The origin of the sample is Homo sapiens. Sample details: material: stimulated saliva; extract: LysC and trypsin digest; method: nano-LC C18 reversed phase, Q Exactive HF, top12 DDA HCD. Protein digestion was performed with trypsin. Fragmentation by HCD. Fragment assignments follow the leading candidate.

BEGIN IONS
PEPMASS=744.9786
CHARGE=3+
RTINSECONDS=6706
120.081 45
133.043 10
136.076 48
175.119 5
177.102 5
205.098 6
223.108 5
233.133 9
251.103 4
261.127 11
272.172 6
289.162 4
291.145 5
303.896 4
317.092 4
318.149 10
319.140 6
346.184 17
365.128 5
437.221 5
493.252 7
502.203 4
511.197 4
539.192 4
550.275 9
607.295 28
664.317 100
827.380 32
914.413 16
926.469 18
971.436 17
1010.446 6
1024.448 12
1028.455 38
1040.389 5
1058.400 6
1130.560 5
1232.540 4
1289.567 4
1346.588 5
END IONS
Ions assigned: immonium F (120.081); immonium C(cam) (133.043); immonium Y (136.076); y1 (175.119); GF-28 internal (177.102); GF internal (205.098); SY-28 internal (223.108); SY internal (251.103); y3 (289.162); b3-18 (317.092); GGGF internal (319.140); y4 (346.184); C(cam)GF internal (365.128); y5 (493.252); a5 (511.197); b5 (539.192); y6 (550.275); y7 (607.295); y8 (664.317); y9 (827.380); y10 (914.413); y11 (971.436); y12-18 (1010.446); y12 (1028.455); b12-18 (1040.389); b12 (1058.400); y14 (1232.540); y15 (1289.567); y16 (1346.588)
Proposed peptides:
1. SSC(cam)GFAGGYGGGFGGSYGGGFGGGR, 99%
Modified residues: carbamidomethylation on C3
Molecular formula: C96H129N29O32S
Calculated mass: 2231.9079 Da
Precursor mass error: +2.7 ppm
Explained intensity: 83%
Protein match: Keratin, type II cytoskeletal 2 oral (KRT76, Q01546)
Observed mass: 2231.914 Da